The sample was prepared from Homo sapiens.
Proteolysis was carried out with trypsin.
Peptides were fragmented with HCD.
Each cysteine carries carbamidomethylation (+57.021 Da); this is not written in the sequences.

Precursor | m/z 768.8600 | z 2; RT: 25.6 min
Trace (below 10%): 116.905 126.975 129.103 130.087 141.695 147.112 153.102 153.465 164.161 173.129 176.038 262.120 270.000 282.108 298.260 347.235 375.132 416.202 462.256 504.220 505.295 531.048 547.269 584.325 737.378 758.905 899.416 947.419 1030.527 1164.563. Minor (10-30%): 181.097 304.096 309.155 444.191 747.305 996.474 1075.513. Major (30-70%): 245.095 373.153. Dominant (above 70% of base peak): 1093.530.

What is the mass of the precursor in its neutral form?
Computed: 1535.705 Da. Method: (m/z − 1.00728) × 2.

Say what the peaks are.
129.103: y(1)-H2O; 130.087: y(1)-NH3; 147.112: y(1); 181.097: b(2)-CH4SO; 245.095: b(2); 309.155: b(3)-CH4SO; 347.235: y(3); 373.153: b(3); 444.191: b(4); 462.256: y(4); 504.220: internal PPGHD; 547.269: y(10)++; 899.416: y(8); 996.474: y(9); 1075.513: y(10)-H2O; 1093.530: y(10); 1164.563: y(11)

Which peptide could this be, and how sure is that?
1. PM[Oxidation]QAPPGHDQDSLK, 0.99

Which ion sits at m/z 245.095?
For m/z 245.095, the assignment is b(2): the first 2 residues (PM), charge 1+.

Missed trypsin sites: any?
Zero missed sites.

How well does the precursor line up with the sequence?
The m/z should be 768.8592 in theory, so the error is +1.0 ppm.